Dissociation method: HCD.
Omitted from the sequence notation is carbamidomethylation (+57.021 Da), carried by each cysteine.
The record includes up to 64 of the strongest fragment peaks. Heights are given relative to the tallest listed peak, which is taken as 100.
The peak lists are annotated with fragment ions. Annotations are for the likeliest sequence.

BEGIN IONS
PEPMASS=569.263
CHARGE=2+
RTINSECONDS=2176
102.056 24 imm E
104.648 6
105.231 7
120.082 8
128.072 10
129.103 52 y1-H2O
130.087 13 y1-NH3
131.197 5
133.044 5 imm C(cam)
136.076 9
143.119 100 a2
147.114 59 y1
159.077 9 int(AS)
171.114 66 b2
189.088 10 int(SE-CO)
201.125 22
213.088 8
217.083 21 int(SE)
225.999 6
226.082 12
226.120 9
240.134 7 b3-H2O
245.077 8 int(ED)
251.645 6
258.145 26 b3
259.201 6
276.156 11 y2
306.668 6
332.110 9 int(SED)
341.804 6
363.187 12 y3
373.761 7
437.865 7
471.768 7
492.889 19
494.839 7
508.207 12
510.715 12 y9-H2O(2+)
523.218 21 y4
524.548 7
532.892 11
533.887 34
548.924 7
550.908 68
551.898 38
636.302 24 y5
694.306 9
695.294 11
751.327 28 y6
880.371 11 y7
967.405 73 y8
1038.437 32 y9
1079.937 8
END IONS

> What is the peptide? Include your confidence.
VASEDLCSEK (prob. 99%)

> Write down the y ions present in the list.
y1, y2, y3, y4, y5, y6, y7, y8 and y9.

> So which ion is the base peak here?
m/z 143.119, ion a2, the first 2 residues (VA), charge 1+, minus CO.

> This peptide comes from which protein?
Acyl-coenzyme A thioesterase 11 (ACOT11, Q8WXI4), residues 129 to 138.

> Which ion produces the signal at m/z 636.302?
The ion at m/z 636.302 is y5, corresponding to the last 5 residues (LCSEK), charge 1+.